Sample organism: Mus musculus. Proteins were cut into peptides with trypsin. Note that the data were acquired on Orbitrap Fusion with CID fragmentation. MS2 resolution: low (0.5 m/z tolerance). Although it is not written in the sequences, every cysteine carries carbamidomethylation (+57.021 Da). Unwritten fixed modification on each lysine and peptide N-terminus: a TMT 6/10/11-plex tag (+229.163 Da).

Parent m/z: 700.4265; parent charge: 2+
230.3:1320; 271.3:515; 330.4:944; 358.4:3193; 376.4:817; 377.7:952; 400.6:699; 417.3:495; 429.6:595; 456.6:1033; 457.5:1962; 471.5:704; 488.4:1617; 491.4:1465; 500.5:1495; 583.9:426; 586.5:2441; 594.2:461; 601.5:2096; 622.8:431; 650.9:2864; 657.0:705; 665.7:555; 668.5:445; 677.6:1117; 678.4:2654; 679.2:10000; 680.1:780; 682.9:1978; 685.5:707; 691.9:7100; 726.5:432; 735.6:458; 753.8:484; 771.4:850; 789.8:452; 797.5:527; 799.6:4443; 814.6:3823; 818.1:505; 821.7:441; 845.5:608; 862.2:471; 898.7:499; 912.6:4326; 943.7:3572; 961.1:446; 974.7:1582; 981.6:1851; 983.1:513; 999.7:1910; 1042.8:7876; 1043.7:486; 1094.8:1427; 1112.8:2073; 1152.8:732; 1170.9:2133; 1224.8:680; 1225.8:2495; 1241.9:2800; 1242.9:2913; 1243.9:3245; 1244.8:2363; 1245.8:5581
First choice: QVENVLSLLR (very high, 99%)
Modifications: only the fixed ones; Molecular formula: C59[13C]4H111N16[15N]O18; Monoisotopic mass: 1398.8398 Da; Mass error: -0.9 ppm; Backbone bonds with an ion: 8 of 9; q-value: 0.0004; Source protein: Adenine nucleotide translocase lysine N-methyltransferase (Antkmt, Q501J2); Protein positions: 64-73; Protein's organism: Mus musculus; Measured neutral mass: 1398.838 Da; Order not shown by the fragments: N4-V5
Fragment assignments: y9 1042.8, prec-H2O++ 691.9, b5 799.6, b6 912.6, y7 814.6, y8 943.7, b1 358.4, b9 1225.8, b3 586.5, y5 601.5, b8 1112.8, b2 457.5, b7 999.7, b7-H2O 981.6, y4 488.4, b8-H2O 1094.8, a1 330.4, y4-NH3 471.5, a2 429.6, y2-NH3 271.3, y9 isotope 1043.7